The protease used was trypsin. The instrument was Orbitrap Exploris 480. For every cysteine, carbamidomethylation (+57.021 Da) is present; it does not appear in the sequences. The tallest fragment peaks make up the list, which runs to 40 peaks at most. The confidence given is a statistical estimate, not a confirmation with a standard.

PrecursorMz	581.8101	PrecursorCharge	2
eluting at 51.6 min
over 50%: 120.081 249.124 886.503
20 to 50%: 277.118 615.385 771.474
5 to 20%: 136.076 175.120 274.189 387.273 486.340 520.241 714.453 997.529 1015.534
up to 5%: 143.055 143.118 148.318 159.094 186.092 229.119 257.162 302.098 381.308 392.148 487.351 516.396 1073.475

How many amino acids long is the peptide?
The peptide has 10 residues.

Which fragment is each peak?
y1 (175.120), y2 (274.189), y3 (387.273), y4 (486.340), y5 (615.385), y6 (714.453), y7 (771.474), y8 (886.503), y9 (1015.534), b2 (277.118), b3 (392.148), y2-NH3 (257.162), y9-H2O (997.529), a2 (249.124), int VE (229.119), int EDG (302.098), immonium F (120.081)

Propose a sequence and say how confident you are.
1. FEDGVEVIVR (near certain)

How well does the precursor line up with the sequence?
Error in ppm: +2.3 (calculated m/z 581.8088).

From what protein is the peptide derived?
Beta-cyclopiazonate dehydrogenase (cpaO, Q2UG11, Aspergillus oryzae), residues 252 to 261.

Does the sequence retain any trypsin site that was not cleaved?
None present.